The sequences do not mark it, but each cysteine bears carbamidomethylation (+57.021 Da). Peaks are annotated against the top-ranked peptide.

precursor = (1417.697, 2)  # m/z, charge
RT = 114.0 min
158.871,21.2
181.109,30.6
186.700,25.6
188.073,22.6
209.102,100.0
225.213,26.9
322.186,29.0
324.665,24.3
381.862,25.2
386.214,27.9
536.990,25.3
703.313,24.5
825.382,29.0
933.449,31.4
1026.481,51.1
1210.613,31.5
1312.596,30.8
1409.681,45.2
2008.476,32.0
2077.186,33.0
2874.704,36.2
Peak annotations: y3+ +NPR (386.214) | y8+ (1026.481) | b2+ +AH (209.102) | b3+ +I (322.186) | b8+ (825.382) | a2+ (181.109)
Peptide matches:
- AHISSQNSELSSAALQALGFCLYNPR | 90%
Chemical formula: C122H192N36O40S | Cleavages seen: 5 of 25 | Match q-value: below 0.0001 | Protein's organism: Mus musculus | Stretches of unproven order: A1-H2, S4-S8, E9-L18, G19-Y23, N24-R26

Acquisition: The sample was sourced from Mus musculus. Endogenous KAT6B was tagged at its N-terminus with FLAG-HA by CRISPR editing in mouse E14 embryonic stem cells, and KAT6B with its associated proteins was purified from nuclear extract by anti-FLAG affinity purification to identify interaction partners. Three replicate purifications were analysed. Experimental condition: strain: E14 embryonic stem cells; material: nuclear extract; genotype: endogenous N-terminal FLAG-HA-tagged Kat6b; treatment: FLAG affinity purification, bait KAT6B; extract: anti-FLAG pull-down eluate, in-gel trypsin digest. Digestion enzyme: trypsin. The instrument in this experiment was Orbitrap Fusion Lumos; ions were fragmented by HCD.